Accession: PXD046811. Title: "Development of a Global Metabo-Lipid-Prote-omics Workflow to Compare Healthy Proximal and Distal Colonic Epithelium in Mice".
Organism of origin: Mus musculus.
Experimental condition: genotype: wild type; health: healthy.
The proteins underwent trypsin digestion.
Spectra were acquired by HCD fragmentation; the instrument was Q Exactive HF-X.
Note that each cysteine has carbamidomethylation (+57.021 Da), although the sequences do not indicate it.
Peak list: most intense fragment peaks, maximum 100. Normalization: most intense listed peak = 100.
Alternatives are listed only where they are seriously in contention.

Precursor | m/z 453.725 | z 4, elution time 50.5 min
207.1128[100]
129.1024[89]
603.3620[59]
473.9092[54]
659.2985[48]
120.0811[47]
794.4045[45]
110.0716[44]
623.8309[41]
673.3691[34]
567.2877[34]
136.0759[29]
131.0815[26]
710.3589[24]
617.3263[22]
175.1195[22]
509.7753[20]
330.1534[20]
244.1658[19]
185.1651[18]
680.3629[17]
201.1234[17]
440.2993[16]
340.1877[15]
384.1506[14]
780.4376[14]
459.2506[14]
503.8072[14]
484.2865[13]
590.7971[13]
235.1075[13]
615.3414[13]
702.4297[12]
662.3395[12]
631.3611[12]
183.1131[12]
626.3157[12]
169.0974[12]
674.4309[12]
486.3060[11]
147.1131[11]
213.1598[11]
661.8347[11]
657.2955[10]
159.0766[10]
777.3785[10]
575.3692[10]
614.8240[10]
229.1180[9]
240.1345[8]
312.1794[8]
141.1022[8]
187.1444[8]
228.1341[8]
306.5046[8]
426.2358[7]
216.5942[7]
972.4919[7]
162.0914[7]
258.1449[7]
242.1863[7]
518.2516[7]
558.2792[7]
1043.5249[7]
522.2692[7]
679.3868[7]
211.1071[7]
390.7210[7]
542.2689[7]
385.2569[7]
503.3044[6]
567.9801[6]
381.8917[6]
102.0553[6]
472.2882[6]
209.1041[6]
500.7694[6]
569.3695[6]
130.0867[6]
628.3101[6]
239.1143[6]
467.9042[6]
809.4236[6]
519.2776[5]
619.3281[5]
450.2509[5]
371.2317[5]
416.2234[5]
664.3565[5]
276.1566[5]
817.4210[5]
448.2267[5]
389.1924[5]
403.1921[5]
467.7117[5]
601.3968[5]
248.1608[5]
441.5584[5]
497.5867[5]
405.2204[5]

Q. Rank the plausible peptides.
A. SFSAPAAHAYGHETPLR (0.99)

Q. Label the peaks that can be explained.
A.
imm(E) 102.06
imm(H) 110.07
imm(F) 120.08
imm(Y) 136.08
y1 175.12
a2 207.11
b2 235.11
internal APA 240.13
y3 385.26
y7^2 405.22
y12^3 441.56
y13^3 473.91
y4 486.31
y14^3 497.59
y9^2 522.27
y10^2 590.80
y5 615.34
y11^2 626.32
y12^2 661.83
y12^2 iso1 662.34
y13^2 710.36
y7 809.42
y8 972.49
y9 1043.52
Looks chimeric with: RAVLYVPGNDEK (3+, m/z 454.25): y1 147.11, y2 276.16, b4 440.30, b5 603.36, y6 659.30, b6 702.43